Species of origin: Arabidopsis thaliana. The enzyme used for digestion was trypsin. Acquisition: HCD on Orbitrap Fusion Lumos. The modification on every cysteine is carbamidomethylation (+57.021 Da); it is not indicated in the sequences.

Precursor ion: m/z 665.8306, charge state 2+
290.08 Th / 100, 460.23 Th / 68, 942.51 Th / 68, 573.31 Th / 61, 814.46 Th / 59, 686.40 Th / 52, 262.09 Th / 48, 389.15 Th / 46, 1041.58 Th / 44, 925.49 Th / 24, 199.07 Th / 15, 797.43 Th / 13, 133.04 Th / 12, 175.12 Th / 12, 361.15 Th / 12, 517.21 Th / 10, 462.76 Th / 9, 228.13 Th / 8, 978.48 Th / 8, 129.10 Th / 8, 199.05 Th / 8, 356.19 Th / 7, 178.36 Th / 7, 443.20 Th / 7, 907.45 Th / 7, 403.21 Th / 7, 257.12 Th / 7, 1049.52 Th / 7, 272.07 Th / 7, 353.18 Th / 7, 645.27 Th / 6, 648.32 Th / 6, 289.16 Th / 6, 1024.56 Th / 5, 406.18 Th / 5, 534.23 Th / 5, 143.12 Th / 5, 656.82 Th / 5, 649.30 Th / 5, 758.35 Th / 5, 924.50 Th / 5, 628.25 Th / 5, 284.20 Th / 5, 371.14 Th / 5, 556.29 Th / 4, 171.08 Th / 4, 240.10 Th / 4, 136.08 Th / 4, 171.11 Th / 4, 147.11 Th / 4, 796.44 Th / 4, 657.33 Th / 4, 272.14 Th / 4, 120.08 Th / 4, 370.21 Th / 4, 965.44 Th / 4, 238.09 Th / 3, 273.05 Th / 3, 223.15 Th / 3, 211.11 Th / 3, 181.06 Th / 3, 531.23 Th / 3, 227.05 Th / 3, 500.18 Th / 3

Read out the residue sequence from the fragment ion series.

Precursor (2+) at m/z 665.8306: neutral mass 1329.647 Da.

y series, read from the C-terminus, beginning at water plus a proton (19.018):
y1 175.12: +156.10 = R
y2 289.16: +114.04 = N
y3 403.21: +114.05 = N
y4 460.23: +57.02 = G
y5 573.31: +113.08 = L/I
y6 686.40: +113.09 = L/I
y7 814.46: +128.06 = Q
y8 942.51: +128.05 = Q
y9 1041.58: +99.07 = V
Intact peptide (MH+) less the final y ion: 289.07 = a gap consistent with C(+57.02) + E

b ladder, read from the N-terminal end, beginning with a proton (1.007):
b2 290.08: +289.07 = a gap consistent with C(+57.02) + E
b3 389.15: +99.07 = V
b4 517.21: +128.06 = Q
b5 645.27: +128.06 = Q
b6 758.35: +113.08 = L/I

These singly charged ions give only part of the sequence: [289.07 Da]VQQLLGNNR. I and L are not distinguished.

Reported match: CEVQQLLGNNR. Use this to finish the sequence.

The gap of 289.07 is C(+57.02)E, calculated 289.073.
Total: 1329.646 Da calculated, 1329.647 Da from the precursor.

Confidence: 0.99
What each peak is: b2 at 290.08, y4 at 460.23, y8 at 942.51, y5 at 573.31, y7 at 814.46, y6 at 686.40, a2 at 262.09, b3 at 389.15, y9 at 1041.58, y8-NH3 at 925.49, y7-NH3 at 797.43, a1 at 133.04, y1 at 175.12, a3 at 361.15, b4 at 517.21, internal-VQ at 228.13, internal-VQQ at 356.19, y4-NH3 at 443.20, y3 at 403.21, internal-QQ at 257.12, b2-H2O at 272.07, b5 at 645.27, y2 at 289.16, y9-NH3 at 1024.56, internal-LG-CO at 143.12, p-H2O 2+ at 656.82, b6 at 758.35, b5-NH3 at 628.25, internal-LLG at 284.20, b3-H2O at 371.14, y5-NH3 at 556.29, internal-LG at 171.11, y2-NH3 at 272.14, internal-QQL at 370.21, b4-NH3 at 500.18